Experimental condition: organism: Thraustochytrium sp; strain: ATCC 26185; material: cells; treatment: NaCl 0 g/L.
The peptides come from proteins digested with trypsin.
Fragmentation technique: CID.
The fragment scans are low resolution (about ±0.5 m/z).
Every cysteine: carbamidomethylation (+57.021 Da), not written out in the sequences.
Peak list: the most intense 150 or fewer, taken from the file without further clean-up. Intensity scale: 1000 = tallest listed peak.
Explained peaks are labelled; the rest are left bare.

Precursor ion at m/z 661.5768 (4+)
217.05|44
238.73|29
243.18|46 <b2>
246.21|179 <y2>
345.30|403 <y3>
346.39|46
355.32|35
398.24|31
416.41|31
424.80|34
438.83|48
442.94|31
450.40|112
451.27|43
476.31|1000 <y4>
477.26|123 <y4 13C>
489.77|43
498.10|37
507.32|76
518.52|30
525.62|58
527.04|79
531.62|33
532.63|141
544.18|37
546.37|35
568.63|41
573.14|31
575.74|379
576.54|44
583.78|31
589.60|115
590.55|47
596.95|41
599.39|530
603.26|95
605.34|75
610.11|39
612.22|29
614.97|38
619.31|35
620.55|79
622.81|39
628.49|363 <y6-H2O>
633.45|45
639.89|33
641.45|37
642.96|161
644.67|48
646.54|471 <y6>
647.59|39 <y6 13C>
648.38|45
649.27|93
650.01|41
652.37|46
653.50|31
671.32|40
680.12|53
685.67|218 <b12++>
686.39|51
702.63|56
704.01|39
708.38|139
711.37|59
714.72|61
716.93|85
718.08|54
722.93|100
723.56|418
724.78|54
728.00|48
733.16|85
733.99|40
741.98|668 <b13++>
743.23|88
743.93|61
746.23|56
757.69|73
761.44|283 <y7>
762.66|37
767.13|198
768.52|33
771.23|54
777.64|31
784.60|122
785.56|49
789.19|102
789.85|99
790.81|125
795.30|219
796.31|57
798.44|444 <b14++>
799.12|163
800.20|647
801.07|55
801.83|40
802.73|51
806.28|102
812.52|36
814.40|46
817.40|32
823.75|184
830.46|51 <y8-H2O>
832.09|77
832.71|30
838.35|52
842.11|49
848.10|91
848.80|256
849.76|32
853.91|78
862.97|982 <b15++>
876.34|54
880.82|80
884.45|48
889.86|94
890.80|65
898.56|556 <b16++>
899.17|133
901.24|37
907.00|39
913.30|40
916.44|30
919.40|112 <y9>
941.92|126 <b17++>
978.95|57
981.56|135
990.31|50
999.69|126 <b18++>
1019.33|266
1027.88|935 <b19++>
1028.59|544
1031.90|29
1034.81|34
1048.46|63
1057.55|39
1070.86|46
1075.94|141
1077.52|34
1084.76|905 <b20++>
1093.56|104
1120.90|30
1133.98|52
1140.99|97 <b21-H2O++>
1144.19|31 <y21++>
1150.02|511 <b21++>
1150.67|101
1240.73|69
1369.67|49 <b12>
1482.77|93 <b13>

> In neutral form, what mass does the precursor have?
2642.278 Da; that is (m/z − 1.00728) times 4.

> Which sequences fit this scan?
IENEAGLHNFDEILEASDGIMVAR
Probability: 99%

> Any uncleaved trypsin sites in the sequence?
Missed cleavages: none.

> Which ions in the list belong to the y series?
y2, y3, y4, y6, y7, y9 and y21.